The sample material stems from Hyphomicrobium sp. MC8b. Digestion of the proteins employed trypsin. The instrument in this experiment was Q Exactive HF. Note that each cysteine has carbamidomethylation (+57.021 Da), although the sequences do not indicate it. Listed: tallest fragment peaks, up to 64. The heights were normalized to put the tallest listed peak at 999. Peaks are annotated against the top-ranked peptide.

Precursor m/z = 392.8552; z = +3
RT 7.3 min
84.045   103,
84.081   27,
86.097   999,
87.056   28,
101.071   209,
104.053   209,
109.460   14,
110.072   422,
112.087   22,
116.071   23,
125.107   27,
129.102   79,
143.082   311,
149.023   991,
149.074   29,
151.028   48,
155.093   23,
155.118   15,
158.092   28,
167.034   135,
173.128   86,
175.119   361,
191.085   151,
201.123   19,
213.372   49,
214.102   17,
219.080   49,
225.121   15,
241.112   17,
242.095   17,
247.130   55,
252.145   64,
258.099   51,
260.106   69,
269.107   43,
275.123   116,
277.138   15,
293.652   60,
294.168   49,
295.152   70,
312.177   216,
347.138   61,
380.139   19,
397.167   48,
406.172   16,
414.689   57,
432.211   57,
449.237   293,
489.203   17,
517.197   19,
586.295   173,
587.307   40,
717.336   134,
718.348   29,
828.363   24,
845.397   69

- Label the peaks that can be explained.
  175.119 y1 +R
312.177 y2 +H
449.237 y3 +H
225.121 y3++
586.295 y4 +H
293.652 y4++
717.336 y5 +M
845.397 y6 +Q
201.123 b2 +LS
158.092 y1-NH3
294.168 y2-H2O
295.152 y2-NH3
432.211 y3-NH3
828.363 y6-NH3
414.689 y6-NH3++
173.128 a2
191.085 int(SM-CO)
219.080 int(SM)
241.112 int(MH-CO)
247.130 int(HH-CO)
260.106 int(MQ)
269.107 int(MH)
275.123 int(HH)
347.138 int(SMQ)
397.167 int(QMH)
84.045 Imm-Q-NH3
86.097 Imm-L/I
101.071 Imm-Q
104.053 Imm-M
110.072 Imm-H
112.087 Imm-R-NH3

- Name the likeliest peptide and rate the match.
  #1 LSMQMHHHR, 0.99

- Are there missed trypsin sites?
  No missed cleavages.

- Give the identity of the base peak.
  At m/z 86.097 the ion is Imm-L/I, which denotes the immonium ion of leucine or isoleucine.

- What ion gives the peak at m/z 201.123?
  The ion observed at m/z 201.123 is b2. It represents the first 2 residues (LS), charge 1+.